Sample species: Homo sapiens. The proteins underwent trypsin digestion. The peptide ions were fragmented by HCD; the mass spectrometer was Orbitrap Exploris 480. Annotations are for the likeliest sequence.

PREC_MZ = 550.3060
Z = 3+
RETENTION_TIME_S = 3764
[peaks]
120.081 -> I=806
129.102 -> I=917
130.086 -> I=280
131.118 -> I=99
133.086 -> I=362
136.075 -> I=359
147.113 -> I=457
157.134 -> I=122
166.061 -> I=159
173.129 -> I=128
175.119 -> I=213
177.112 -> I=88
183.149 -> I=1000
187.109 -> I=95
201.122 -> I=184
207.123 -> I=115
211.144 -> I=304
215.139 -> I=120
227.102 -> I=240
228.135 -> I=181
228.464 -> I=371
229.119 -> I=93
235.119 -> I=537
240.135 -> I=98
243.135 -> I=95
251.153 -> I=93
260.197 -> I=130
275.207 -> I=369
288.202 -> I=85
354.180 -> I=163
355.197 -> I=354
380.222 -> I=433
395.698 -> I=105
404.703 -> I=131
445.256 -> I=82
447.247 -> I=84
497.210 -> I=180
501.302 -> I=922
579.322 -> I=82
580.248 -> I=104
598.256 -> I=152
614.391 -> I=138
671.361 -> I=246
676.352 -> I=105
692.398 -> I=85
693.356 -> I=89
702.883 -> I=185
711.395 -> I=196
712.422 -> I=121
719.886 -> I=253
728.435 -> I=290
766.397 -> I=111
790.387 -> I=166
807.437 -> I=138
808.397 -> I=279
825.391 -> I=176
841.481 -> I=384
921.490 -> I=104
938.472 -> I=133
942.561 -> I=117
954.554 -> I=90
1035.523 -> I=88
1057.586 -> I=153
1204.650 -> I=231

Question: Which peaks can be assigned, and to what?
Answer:
147.113: y1
275.207: y2
501.302: y4
251.153: y4(2+)
614.391: y5
728.435: y6
942.561: y8
1057.586: y9
1204.650: y10
671.361: y11(2+)
719.886: y12(2+)
211.144: b2
445.256: b4
354.180: b6(2+)
808.397: b7
404.703: b7(2+)
921.490: b8
1035.523: b9
129.102: y1-H2O
130.086: y1-NH3
711.395: y6-NH3
790.387: b7-H2O
395.698: b7-H2O(2+)
183.149: a2
207.123: internal PH-CO
215.139: internal TI
227.102: internal PE
228.135: internal IN
235.119: internal PH
355.197: internal PEK
497.210: internal PHFD
120.081: immonium F

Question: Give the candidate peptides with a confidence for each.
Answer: PLPHFDTINLPEKK
Confidence: 0.99

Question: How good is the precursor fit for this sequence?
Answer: The calculated m/z comes out at 550.3068, for an error of -1.4 ppm.

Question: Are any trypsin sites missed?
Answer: 1 skipped, after K13.